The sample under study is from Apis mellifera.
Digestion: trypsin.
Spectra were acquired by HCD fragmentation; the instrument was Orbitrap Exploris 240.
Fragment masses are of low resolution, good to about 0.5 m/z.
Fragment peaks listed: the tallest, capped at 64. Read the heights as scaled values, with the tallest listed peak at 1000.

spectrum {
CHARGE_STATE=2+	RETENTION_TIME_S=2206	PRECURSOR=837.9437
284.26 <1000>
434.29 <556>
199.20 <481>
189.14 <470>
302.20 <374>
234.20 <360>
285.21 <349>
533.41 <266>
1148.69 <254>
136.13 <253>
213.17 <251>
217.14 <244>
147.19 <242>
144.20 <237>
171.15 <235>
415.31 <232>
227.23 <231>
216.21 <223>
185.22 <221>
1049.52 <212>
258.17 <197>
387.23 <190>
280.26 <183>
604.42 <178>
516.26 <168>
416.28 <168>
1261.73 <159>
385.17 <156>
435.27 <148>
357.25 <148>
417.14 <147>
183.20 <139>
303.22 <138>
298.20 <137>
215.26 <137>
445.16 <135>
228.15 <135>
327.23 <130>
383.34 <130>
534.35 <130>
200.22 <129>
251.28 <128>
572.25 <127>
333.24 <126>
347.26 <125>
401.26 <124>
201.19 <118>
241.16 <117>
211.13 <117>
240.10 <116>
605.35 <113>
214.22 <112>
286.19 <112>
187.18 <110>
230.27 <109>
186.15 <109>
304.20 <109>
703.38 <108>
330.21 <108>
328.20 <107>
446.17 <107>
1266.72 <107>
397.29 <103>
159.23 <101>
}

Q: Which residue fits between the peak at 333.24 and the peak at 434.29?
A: Measured gap 101.05 versus residue mass 101.05: a match to threonine (T).

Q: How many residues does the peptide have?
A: A total of 16 residues.

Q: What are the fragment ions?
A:
y1 +K 147.19
y3 +GE 333.24
y4 +T 434.29
y5 +V 533.41
y6 +A 604.42
y7 +V 703.38
b2 +ST 189.14
b3 +L 302.20
b4 +I 415.31
y2-H2O 258.17
b2-H2O 171.15
b3-H2O 284.26
b4-H2O 397.29
a4 387.23
y4+i 435.27

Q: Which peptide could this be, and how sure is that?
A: STLILVDDDVAVTGEK
Conf.: secure, 99%

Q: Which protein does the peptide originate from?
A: Large ribosomal subunit protein P1 (406120, A0A7M6USA7), residues 12 to 27.

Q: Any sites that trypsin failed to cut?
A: No.

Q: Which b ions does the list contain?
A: b2, b3 and b4.